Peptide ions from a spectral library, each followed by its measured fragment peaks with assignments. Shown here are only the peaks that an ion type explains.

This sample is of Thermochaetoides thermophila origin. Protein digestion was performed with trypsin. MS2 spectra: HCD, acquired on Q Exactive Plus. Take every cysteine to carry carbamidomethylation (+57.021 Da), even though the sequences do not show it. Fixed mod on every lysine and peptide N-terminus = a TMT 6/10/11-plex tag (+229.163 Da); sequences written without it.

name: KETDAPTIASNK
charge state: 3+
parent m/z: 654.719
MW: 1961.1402
Product m/z, Abund, annotation
199.1067, 4, internal-PT
230.1696, 18, tag ion
294.2167, 2, b(1)^2
358.7367, 6, b(2)^2
376.2744, 11, y(1)
409.2617, 3, b(3)^2
466.7747, 100, b(4)^2
480.2880, 8, y(7)^2
490.3171, 12, y(2)
502.2929, 34, b(5)^2
550.8204, 14, b(6)^2
577.3489, 47, y(3)
587.4275, 3, b(1)
592.3386, 19, b(7)-H2O^2
601.3434, 54, b(7)^2
648.3860, 68, y(4)
648.8793, 8, b(8)-H2O^2
657.8852, 25, b(8)^2
693.4038, 25, b(9)^2
727.9145, 2, b(10)-H2O^2
736.9208, 3, b(10)^2
761.4697, 19, y(5)
793.9439, 3, b(11)^2
862.5179, 17, y(6)
932.5439, 22, b(4)
959.5694, 23, y(7)
975.5840, 2, a(5)
1003.5815, 19, b(5)
1030.6061, 29, y(8)
1201.6775, 5, b(7)
1246.6764, 3, y(10)
1314.7662, 3, b(8)
1385.8102, 2, b(9)
//
Certainty: almost certain

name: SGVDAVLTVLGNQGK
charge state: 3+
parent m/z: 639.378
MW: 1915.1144
Product m/z, Abund, annotation
173.1282, 3, internal-TV-CO
185.1640, 2, internal-VL-CO
197.1281, 15, internal-LT-H2O
201.1227, 3, internal-TV
213.1591, 2, internal-VL
215.1383, 3, internal-LT
230.1697, 11, tag ion
243.1084, 2, internal-NQ
272.6668, 2, y(3)-NH3^2
285.1546, 2, internal-LGN
376.2746, 10, y(1)
414.7397, 3, y(6)-NH3^2
423.2545, 2, y(6)^2
433.2960, 58, y(2)
473.2903, 3, b(3)
544.3279, 6, y(3)-NH3
561.3544, 20, y(3)
571.3385, 2, y(9)-NH3^2
588.3179, 23, b(4)
658.3693, 7, y(4)-NH3
659.3548, 77, b(5)
675.3976, 27, y(4)
715.3922, 26, y(5)-NH3
730.4291, 5, a(6)
732.4190, 96, y(5)
758.4232, 100, b(6)
828.4762, 13, y(6)-NH3
845.5027, 46, y(6)
871.5073, 30, b(7)
927.5461, 3, y(7)-NH3
944.5746, 8, y(7)
954.5440, 53, b(8)-H2O
972.5547, 20, b(8)
1028.5979, 3, y(8)-NH3
1045.6185, 7, y(8)
1053.6105, 12, b(9)-H2O
1071.6227, 8, b(9)
1184.7069, 4, b(10)
//
Certainty: almost certain

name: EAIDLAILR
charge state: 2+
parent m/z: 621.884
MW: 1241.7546
Product m/z, Abund, annotation
158.0920, 9, y(1)-NH3
175.1185, 59, y(1)
230.1696, 73, tag ion
271.1756, 18, y(2)-NH3
331.2169, 14, a(1)
359.2115, 43, b(1)
430.2491, 14, b(2)
543.3324, 11, b(3)
585.4071, 89, y(5)
612.8801, 8, precursor-H2O^2
658.3594, 100, b(4)
700.4325, 9, y(6)
771.4434, 36, b(5)
813.5190, 9, y(7)
842.4810, 85, b(6)
884.5547, 35, y(8)
955.5642, 37, b(7)
1068.6456, 15, b(8)
//
Certainty: almost certain

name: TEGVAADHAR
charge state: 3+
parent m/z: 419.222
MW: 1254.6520
Product m/z, Abund, annotation
110.0711, 10, imm. H
112.0867, 1, imm. R-NH3
115.0863, 4, internal-AA-CO
143.0812, 2, internal-AA
158.0920, 2, y(1)-NH3
175.1186, 16, y(1)
192.1108, 10, y(3)^2
209.1029, 3, internal-HA
225.0980, 1, internal-DH-CO
229.1288, 1, y(2)-NH3
230.1697, 5, tag ion
240.6186, 1, y(4)-H2O^2
246.1555, 9, y(2)
249.6239, 6, y(4)^2
253.0925, 5, internal-DH
276.1372, 2, y(5)-H2O^2
285.1424, 8, y(5)^2
303.2223, 2, a(1)
320.6607, 6, y(6)^2
324.1293, 5, internal-ADH
331.2169, 7, b(1)
366.1873, 5, y(3)-NH3
383.2139, 46, y(3)
395.1661, 4, internal-AADH
432.2647, 4, a(2)
460.2593, 25, b(2)
480.2296, 1, y(4)-H2O
481.2130, 3, y(4)-NH3
489.2862, 6, a(3)
498.2409, 23, y(4)
499.2742, 2, b(3)-H2O
517.2807, 100, b(3)
551.2669, 2, y(5)-H2O
552.2507, 3, y(5)-NH3
569.2778, 30, y(5)
588.3545, 26, a(4)
598.3400, 2, b(4)-H2O
616.3492, 44, b(4)
622.3043, 3, y(6)-H2O
623.2886, 4, y(6)-NH3
640.3151, 33, y(6)
659.3917, 2, a(5)
687.3861, 15, b(5)
758.4235, 1, b(6)
873.4504, 4, b(7)
//
Certainty: almost certain